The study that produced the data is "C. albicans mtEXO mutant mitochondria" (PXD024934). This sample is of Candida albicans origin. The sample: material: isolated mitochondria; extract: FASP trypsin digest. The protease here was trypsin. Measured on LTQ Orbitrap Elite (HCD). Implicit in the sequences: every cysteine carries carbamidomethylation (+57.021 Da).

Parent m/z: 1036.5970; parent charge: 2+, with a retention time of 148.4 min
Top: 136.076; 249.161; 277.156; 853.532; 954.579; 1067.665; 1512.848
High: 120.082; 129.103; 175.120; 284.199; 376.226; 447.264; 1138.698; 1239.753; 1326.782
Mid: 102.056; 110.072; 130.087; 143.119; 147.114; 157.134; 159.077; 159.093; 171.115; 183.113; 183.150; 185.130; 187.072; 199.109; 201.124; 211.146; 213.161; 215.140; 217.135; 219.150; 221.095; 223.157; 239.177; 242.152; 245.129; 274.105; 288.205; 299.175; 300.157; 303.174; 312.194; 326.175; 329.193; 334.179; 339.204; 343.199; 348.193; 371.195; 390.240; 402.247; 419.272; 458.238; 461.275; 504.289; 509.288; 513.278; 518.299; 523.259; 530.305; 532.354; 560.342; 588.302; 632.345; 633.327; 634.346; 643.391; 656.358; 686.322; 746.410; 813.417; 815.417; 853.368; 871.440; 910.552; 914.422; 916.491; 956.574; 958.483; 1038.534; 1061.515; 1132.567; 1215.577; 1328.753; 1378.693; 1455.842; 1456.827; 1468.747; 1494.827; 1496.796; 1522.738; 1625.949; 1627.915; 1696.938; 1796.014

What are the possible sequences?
{"YIVALGESTAITPILQNLR": "99%"}

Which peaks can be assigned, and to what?
853.532 [y7], 277.156 [b2], 1512.848 [y14], 249.161 [a2], 136.076 [imm(Y)], 954.579 [y8], 1067.665 [y9], 376.226 [b3], 1326.782 [y12], 447.264 [b4], 1138.698 [y10], 1239.753 [y11], 175.120 [y1], 284.199 [int IVA], 1625.949 [y15], 1455.842 [y13], 171.115 [int VA], 402.247 [y3], 643.391 [y5], 185.130 [int AL], 242.152 [int LQ], 746.410 [b7], 300.157 [int LGE], 183.150 [int PI-CO], 143.119 [int VA-CO], 371.195 [int ALGE], 213.161 [int IV], 530.305 [y4], 211.146 [int PI], 288.205 [y2], 187.072 [int GE], 312.194 [int ITP], 560.342 [b5], 916.491 [b9-H2O], 1796.014 [y17], 199.109 [int TP], 157.134 [int AL-CO], 215.140 [int IT], 513.278 [y4-NH3], 102.056 [imm(E)], 532.354 [a5], 1494.827 [y14-H2O], 274.105 [int GES], 159.077 [int GE-CO]

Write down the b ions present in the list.
b2, b3, b4, b5 and b7.

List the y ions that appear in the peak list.
y1, y2, y3, y4, y5, y7, y8, y9, y10, y11, y12, y13, y14, y15 and y17.